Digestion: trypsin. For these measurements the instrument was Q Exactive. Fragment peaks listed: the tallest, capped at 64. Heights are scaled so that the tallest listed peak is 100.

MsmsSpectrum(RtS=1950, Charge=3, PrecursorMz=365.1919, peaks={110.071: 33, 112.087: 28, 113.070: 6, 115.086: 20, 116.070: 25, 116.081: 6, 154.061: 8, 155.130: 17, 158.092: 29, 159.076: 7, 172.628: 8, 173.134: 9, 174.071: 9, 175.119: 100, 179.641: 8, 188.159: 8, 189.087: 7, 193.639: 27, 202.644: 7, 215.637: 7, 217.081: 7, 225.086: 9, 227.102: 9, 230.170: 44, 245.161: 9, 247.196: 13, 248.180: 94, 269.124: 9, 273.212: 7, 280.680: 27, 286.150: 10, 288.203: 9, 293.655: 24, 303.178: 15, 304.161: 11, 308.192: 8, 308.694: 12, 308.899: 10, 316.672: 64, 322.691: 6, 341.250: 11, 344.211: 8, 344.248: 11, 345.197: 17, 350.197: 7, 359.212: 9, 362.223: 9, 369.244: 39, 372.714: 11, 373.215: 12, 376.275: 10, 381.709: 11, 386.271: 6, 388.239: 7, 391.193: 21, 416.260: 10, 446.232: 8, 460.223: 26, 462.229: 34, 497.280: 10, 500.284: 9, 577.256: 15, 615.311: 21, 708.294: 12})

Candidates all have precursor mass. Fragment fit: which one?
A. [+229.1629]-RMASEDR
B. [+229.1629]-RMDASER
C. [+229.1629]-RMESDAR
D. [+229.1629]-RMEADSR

B, peptide [+229.1629]-RMDASER. Totals of matched b and y ions: 6 for A, 10 for B, 6 for C and 6 for D.

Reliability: 99%
Matched peaks: 112.087 = immonium R-NH3 | 158.092 = y1-NH3 | 175.119 = y1 | 193.639 = b1++ | 230.170 = tag ion | 286.150 = y2-H2O | 304.161 = y2 | 316.672 = b3++ | 386.271 = b1 | 391.193 = y3 | 460.223 = b6++ | 462.229 = y4 | 500.284 = b2-NH3 | 577.256 = y5 | 615.311 = b3-NH3 | 708.294 = y6